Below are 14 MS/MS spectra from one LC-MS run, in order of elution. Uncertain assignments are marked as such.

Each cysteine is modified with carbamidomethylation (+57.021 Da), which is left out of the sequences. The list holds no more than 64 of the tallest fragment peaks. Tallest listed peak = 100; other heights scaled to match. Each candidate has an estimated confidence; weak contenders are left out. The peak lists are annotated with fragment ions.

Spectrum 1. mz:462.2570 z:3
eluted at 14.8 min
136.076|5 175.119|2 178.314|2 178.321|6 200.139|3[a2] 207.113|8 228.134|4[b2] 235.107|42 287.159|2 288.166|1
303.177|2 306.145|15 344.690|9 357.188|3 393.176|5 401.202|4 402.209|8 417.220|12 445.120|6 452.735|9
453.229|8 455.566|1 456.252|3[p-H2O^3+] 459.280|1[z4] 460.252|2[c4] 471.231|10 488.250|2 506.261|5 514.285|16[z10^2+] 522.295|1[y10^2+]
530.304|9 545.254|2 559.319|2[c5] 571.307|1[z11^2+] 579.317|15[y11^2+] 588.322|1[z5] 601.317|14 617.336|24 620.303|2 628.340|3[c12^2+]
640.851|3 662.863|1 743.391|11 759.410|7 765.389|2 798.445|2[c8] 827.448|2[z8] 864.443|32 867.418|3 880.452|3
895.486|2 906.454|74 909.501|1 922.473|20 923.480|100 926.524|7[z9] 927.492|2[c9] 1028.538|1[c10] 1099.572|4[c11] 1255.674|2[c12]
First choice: NINTVAPAETARK
Assignment confidence: 0.90
Other candidates: none
Modified residues: none
Molecular formula: C58H101N19O20
Matched intensity: 13%
Residues whose order the peaks leave open: N1-I2, A6-A8
Likely interfering peptide: YAASLNQR/2 at m/z 461.74, with 175.119: y1, 235.107: b2, 303.177: y2, 306.145: b3, 393.176: b4, 417.220: y3, 506.261: b5, 530.304: y4, 617.336: y5, 620.303: b6, 759.410: y7

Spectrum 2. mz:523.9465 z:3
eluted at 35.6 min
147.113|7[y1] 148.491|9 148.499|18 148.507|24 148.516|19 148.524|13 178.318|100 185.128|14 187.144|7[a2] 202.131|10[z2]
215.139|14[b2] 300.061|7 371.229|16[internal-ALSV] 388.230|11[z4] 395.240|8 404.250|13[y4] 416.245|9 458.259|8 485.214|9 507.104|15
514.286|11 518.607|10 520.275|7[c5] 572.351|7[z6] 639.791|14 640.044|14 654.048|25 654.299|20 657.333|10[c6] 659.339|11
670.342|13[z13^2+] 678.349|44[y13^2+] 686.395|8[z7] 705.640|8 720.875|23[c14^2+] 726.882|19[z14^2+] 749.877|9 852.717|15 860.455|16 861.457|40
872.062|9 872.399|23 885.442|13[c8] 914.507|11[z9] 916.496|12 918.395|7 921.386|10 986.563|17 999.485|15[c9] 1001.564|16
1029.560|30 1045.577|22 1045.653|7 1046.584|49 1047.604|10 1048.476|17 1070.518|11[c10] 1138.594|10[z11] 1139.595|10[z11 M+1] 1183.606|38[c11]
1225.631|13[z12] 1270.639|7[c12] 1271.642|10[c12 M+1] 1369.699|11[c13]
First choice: TLNSSHEVNALSVAK
Assignment confidence: 0.99
Other candidates: none
Modified residues: none
Molecular formula: C66H112N20O24
Matched intensity: 35%
Residues whose order the peaks leave open: E7-V8

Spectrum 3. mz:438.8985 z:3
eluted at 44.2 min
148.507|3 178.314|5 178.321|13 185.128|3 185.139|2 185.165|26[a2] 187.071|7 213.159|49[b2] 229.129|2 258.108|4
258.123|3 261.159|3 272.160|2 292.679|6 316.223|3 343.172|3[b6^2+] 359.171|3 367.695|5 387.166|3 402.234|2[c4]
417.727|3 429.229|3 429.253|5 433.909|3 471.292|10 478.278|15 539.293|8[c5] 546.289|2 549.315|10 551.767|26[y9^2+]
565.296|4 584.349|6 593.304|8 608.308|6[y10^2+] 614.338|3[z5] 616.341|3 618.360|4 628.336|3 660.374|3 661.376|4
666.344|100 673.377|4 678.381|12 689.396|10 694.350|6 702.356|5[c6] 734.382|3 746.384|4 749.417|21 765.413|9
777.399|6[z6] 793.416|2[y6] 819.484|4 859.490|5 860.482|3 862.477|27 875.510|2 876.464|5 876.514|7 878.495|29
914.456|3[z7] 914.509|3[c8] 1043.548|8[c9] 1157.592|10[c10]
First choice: VLDGHYLVENR
Assignment confidence: 0.99
Other candidates: none
Modified residues: none
Molecular formula: C58H91N17O18
Matched intensity: 28%
Residues whose order the peaks leave open: D3-G4, L7-V8
Likely interfering peptide: ADAFPNLK/2 at m/z 438.24, with 187.071: b2, 258.108: b3, 471.292: y4, 618.360: y5, 689.396: y6

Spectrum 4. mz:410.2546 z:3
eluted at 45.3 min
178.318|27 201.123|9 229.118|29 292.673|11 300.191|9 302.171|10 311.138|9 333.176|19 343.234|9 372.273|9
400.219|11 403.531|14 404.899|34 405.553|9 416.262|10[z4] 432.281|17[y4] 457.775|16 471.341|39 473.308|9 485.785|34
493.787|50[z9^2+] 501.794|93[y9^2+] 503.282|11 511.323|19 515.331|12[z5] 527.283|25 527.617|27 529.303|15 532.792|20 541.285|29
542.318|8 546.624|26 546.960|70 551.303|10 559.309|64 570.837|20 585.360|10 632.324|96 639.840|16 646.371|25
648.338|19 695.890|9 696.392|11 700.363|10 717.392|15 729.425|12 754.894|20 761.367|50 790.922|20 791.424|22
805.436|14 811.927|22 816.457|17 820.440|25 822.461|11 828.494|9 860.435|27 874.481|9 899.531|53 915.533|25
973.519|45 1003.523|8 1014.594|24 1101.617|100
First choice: LLRPAM(ox)VVVSK
Assignment confidence: 0.50
Other candidates: none

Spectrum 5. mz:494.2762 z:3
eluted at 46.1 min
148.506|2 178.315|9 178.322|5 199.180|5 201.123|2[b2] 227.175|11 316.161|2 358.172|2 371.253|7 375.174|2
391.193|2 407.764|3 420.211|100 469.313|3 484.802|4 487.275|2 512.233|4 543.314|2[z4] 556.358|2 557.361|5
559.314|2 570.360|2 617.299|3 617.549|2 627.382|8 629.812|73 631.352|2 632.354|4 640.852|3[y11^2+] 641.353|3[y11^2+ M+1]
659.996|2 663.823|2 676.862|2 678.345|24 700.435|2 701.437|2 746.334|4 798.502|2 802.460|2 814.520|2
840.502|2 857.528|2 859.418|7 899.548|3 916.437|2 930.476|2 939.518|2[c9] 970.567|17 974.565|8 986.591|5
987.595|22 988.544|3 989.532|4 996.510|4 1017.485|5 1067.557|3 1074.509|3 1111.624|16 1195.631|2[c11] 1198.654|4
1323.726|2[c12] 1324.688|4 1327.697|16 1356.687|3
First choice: LSGIDLPPEQQKR
Assignment confidence: 0.90
Other candidates: none
Modified residues: none
Molecular formula: C64H109N19O21
Matched intensity: 4%
Residues whose order the peaks leave open: L1-S2, G3-E9

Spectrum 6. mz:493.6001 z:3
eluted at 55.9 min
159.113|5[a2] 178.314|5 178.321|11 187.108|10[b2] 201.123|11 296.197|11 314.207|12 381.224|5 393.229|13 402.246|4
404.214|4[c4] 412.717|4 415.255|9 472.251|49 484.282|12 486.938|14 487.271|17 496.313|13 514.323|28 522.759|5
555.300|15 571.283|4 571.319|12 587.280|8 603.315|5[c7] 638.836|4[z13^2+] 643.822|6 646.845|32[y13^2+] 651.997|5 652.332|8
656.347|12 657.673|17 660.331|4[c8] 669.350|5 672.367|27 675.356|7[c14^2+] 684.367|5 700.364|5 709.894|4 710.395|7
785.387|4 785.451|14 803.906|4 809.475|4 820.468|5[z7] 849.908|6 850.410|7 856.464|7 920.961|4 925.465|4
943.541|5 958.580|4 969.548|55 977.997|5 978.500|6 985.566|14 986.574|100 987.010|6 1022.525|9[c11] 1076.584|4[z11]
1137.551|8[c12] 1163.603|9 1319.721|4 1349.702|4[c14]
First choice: SVAEAAGGSFKDIVK
Assignment confidence: 0.90
Other candidates: none
Modified residues: none
Molecular formula: C65H107N17O22
Matched intensity: 14%
Residues whose order the peaks leave open: S1-V2, A3-E4, A5-G7, S9-K11, I13-V14
Likely interfering peptide: LSITVPAER/2 at m/z 493.29, with 201.123: b2, 314.207: b3, 415.255: b4, 472.251: y4, 514.323: b5, 571.319: y5, 672.367: y6, 785.451: y7

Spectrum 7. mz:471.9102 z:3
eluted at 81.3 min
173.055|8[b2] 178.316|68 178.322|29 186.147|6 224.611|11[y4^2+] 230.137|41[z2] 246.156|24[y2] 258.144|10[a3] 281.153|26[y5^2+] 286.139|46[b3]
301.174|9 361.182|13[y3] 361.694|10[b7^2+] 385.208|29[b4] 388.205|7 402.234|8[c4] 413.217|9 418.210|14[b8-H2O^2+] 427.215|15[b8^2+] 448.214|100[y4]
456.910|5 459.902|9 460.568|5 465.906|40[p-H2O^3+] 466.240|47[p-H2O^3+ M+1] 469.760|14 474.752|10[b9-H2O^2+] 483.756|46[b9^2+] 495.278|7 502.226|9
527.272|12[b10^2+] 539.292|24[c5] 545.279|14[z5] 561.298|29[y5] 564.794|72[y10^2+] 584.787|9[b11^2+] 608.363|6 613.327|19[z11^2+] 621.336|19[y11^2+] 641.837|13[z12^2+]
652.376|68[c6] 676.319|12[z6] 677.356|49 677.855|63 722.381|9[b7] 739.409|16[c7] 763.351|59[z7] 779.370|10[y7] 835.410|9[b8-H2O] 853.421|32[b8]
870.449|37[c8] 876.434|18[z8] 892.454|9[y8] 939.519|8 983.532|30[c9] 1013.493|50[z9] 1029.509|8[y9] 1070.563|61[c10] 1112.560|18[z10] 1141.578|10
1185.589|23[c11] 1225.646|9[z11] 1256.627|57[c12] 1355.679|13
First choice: DGLVHISMLSDAR
Assignment confidence: 0.99
Other candidates: none
Modified residues: none
Molecular formula: C59H100N18O20S
Matched intensity: 79%
Residues whose order the peaks leave open: none

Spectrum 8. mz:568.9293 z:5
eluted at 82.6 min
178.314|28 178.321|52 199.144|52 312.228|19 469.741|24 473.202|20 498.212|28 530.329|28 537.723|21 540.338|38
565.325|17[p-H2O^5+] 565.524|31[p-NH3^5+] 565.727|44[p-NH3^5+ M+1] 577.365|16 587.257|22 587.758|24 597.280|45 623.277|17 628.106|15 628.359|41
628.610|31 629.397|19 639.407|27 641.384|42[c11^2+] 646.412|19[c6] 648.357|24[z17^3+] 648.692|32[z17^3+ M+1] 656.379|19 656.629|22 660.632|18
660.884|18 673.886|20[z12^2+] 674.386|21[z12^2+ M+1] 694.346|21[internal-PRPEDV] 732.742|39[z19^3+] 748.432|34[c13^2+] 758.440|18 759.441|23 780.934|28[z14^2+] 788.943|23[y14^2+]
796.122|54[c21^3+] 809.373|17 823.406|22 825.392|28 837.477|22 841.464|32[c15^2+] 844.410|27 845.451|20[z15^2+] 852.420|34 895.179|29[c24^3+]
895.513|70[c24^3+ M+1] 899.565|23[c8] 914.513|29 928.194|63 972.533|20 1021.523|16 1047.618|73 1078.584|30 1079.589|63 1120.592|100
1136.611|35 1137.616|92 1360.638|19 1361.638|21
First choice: TTLTVIRPRPEDVEGQPILRPLPSR
Assignment confidence: 0.90
Other candidates: none
Modified residues: none
Molecular formula: C125H214N38O37
Matched intensity: 31%
Residues whose order the peaks leave open: T1-I6, R7-P8, R9-P10, D12-V13, E14-G15, Q16-P21, L22-S24

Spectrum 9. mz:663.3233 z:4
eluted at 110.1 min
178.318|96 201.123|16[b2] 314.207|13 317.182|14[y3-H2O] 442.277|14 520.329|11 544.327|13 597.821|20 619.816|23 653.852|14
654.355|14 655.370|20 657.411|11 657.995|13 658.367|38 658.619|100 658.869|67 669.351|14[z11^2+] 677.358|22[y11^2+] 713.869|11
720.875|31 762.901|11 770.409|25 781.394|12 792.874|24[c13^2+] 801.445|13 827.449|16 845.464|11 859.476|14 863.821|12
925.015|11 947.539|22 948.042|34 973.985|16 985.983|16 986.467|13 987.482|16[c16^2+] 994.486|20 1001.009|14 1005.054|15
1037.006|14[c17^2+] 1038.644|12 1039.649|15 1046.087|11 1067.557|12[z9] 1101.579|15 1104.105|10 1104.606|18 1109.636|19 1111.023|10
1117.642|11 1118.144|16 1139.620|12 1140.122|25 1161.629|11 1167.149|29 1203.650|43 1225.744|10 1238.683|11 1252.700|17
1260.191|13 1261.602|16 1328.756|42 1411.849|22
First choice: VTVEDCLEHVDNRFELVM(ox)LSTK
Assignment confidence: 0.90
Other candidates: none
Modified residues: oxidation on M18
Molecular formula: C113H184N30O39S2
Matched intensity: 10%
Residues whose order the peaks leave open: V1-T2, V3-D11, N12-R13, F14-L16, M18-K22

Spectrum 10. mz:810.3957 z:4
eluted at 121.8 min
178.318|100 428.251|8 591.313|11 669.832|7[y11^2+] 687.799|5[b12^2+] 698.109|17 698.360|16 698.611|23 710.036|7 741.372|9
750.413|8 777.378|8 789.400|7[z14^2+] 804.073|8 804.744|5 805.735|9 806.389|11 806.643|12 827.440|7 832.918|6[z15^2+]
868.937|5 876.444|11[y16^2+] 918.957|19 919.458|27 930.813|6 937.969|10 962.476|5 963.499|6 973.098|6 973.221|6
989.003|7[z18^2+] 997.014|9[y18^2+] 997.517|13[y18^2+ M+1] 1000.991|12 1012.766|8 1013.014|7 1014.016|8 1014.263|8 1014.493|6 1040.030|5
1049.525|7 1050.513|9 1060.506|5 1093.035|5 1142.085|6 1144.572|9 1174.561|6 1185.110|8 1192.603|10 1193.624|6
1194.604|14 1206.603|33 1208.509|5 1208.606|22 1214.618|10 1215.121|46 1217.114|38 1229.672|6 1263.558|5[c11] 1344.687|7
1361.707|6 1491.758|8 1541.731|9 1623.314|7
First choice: TYHGCAMPVQTQLASIAAWQDEAHVLANR
Assignment confidence: 0.90
Other candidates: none
Modified residues: only the fixed ones
Molecular formula: C140H216N42O43S2
Matched intensity: 9%
Residues whose order the peaks leave open: T1-T11, I16-A18, W19-R29

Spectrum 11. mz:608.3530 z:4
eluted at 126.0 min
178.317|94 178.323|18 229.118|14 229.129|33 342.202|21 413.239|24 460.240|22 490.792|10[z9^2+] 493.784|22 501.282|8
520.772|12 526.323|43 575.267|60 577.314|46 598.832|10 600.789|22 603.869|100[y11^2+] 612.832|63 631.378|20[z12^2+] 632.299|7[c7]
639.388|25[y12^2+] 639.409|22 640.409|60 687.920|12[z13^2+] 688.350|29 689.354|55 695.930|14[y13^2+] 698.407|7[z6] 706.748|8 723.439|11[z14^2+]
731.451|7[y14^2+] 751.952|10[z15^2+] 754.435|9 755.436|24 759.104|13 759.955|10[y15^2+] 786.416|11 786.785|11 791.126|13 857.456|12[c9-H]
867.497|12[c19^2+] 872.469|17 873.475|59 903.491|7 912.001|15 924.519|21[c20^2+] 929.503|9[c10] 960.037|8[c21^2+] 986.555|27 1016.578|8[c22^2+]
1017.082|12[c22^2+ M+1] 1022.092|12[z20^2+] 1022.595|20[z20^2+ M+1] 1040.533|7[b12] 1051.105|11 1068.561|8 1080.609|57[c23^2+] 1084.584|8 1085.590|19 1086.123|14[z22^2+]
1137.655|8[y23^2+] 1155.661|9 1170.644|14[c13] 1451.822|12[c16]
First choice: GVSAGDQLIAGALAPIKPGNALQLR
Assignment confidence: 0.99
Other candidates: none
Modified residues: none
Molecular formula: C107H184N32O32
Matched intensity: 33%
Residues whose order the peaks leave open: G1-V2, A4-G5, D6-Q7, L8-A10, P15-I16, K17-G19, L24-R25
Likely interfering peptide: DIIALLDPESK/2 at m/z 607.34, with 229.118: b2, 342.202: b3, 413.239: b4, 460.240: y4, 526.323: b5, 575.267: y5, 639.409: b6, 688.350: y6, 754.435: b7, 872.469: y8

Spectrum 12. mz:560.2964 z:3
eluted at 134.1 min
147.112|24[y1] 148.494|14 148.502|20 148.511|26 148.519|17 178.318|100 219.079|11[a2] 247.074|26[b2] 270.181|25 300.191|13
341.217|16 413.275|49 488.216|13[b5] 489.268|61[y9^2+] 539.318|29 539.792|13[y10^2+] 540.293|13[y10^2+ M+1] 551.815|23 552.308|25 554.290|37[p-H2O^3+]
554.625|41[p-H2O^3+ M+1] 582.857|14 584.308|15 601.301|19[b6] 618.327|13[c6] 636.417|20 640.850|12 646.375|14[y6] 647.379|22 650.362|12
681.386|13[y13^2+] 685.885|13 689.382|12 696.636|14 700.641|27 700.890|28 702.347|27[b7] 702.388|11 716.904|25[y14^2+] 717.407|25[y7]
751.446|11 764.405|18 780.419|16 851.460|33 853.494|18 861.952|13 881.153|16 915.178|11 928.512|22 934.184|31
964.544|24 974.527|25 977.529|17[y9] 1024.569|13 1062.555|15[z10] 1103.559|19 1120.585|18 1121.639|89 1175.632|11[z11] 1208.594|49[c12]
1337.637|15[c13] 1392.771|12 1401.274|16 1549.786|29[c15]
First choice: DMAGLLTPYATGELVK
Assignment confidence: 0.99
Other candidates: none
Modified residues: none
Molecular formula: C75H123N17O24S
Matched intensity: 35%
Residues whose order the peaks leave open: D1-M2, G4-L5, P8-Y9, T11-G12, L14-V15

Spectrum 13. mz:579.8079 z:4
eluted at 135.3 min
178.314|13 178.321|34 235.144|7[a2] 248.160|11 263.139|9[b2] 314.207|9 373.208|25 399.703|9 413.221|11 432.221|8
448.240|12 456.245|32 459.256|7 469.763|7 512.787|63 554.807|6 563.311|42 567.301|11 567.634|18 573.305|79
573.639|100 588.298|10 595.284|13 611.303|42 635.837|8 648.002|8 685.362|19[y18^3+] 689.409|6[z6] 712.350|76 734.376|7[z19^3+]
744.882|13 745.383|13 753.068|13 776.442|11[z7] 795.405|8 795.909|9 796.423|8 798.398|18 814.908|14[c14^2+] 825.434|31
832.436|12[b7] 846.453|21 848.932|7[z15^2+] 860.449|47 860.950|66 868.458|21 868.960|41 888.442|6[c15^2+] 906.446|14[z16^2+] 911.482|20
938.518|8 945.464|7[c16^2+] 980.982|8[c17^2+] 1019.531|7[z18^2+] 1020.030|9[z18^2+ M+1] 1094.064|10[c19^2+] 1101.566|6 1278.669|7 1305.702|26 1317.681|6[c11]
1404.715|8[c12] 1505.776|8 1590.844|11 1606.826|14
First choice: VYLIDEVHMLSSHSFNALLK
Assignment confidence: 0.90
Other candidates: none
Modified residues: none
Molecular formula: C106H166N26O30S
Matched intensity: 14%
Residues whose order the peaks leave open: E6-V7, H8-S11
Likely interfering peptide: ELAQEVGALLTYEATK/3 at m/z 579.31, with 248.160: y2, 448.240: y4, 611.303: y5, 712.350: y6, 798.398: b8, 825.434: y7, 911.482: b9, 938.518: y8

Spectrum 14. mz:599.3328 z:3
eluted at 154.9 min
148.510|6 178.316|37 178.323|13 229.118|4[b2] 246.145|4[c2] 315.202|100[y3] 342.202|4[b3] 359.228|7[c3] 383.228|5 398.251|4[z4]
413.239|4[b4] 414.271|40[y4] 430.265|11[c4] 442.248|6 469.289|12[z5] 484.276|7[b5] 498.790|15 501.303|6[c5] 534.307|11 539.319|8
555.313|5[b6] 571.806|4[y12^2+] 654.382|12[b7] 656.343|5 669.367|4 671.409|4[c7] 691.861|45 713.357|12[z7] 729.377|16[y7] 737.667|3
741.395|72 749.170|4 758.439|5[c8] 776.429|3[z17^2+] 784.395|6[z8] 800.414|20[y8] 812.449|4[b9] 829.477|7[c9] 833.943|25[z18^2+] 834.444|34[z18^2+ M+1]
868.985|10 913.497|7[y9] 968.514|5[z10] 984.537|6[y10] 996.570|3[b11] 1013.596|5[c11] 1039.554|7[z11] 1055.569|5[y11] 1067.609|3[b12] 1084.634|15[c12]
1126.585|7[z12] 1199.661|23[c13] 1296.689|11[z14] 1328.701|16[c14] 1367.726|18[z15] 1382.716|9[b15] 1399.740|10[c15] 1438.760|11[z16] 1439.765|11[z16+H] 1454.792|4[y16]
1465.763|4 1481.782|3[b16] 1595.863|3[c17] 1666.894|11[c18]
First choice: LDIAAAVSAALADEAVPAK
Assignment confidence: 0.99
Other candidates: none
Modified residues: none
Molecular formula: C79H134N20O27
Matched intensity: 69%
Residues whose order the peaks leave open: none

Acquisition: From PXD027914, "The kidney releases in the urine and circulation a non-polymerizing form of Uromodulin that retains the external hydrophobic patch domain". Sample details: organism: Homo sapiens; method: Orbitrap Fusion Lumos, trypsin digest, EThcD. Proteins were subjected to digestion with trypsin. Fragmentation used: EThcD.